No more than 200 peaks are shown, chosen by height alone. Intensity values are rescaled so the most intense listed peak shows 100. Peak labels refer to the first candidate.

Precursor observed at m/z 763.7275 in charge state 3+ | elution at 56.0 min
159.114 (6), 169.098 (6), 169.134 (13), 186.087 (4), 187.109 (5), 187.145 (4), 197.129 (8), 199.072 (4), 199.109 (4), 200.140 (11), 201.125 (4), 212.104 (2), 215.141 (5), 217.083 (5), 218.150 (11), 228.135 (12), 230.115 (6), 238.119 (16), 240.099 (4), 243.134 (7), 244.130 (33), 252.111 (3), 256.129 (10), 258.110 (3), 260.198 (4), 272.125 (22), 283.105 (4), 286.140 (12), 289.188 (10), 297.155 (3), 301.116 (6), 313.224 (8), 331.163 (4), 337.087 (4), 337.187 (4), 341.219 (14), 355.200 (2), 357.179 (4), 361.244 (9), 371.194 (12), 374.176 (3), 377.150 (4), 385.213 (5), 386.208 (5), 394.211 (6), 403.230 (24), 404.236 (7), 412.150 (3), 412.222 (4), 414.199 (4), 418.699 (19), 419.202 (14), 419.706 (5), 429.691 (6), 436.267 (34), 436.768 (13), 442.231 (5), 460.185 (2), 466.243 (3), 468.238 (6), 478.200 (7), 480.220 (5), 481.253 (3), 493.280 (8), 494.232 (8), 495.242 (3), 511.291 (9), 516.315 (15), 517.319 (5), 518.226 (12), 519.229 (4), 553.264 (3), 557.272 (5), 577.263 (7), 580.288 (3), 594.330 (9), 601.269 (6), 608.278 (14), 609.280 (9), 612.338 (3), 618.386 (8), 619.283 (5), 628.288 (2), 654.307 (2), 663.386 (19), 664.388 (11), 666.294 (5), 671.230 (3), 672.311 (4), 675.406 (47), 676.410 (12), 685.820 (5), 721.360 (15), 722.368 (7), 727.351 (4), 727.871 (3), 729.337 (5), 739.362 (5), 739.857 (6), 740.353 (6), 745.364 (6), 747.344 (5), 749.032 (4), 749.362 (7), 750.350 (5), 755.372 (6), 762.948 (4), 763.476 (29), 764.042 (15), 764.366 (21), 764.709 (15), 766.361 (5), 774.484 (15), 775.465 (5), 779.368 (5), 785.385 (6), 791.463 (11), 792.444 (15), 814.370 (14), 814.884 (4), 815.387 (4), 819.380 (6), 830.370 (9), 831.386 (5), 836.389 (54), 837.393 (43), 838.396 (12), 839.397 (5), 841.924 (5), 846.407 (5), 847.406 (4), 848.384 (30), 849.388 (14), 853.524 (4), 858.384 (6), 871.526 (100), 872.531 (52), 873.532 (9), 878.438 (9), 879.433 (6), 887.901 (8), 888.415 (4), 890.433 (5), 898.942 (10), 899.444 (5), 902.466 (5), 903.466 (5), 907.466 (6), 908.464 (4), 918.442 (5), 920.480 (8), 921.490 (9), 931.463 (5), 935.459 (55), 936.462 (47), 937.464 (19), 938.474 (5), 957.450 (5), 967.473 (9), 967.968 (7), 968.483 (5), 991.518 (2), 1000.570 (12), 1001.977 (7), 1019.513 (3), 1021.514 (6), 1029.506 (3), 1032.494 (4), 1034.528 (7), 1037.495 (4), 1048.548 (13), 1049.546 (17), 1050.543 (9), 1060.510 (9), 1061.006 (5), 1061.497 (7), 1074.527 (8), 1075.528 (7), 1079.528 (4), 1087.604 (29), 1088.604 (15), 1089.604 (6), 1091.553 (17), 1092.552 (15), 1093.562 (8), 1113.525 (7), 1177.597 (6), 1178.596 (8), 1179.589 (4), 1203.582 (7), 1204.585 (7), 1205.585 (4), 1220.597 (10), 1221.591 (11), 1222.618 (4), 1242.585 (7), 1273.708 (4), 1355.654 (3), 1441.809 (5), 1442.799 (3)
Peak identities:
int. PAS-H2O: 238.119
a2: 244.130
int. PAS: 256.129
y2: 260.198
b2: 272.125
int. TQT: 331.163
int. PASV: 355.200
int. TPAS: 357.179
y3: 361.244
b3: 371.194
int. M[Oxidation]TQ: 377.150
int. PVGGT: 412.222
y9^2+: 436.267
y9^2+ iso1: 436.768
int. PASVS: 442.231
int. M[Oxidation]TQT: 478.200
int. PVGGTV: 511.291
b4: 518.226
b4 iso1: 519.229
b5-H2O: 601.269
y6: 618.386
b5: 619.283
y7: 675.406
y7 iso1: 676.410
b6: 747.344
b7-H2O: 830.370
b7: 848.384
b7 iso1: 849.388
y9-H2O: 853.524
y9: 871.526
y9 iso1: 872.531
y9 iso2: 873.532
y10: 1000.570
y11: 1087.604
y11 iso1: 1088.604
y11 iso2: 1089.604
y13: 1273.708
Matches:
#1 [Carbamidomethyl]-DVVM[Oxidation]TQTPASVSEPVGGTVTIK (more likely than not)
#2 D[Carbamidomethyl]VVM[Oxidation]TQTPASVSEPVGGTVTIK (less likely)
Observed mass: 2288.161 Da

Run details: Species sampled: Homo sapiens. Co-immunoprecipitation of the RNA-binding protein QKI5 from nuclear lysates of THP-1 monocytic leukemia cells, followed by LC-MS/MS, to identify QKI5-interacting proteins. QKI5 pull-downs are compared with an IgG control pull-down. Sample conditions: strain: THP-1; material: nuclear lysate; treatment: anti-QKI5 immunoprecipitation. Enzyme: trypsin. How were the spectra acquired? On Q Exactive, using HCD.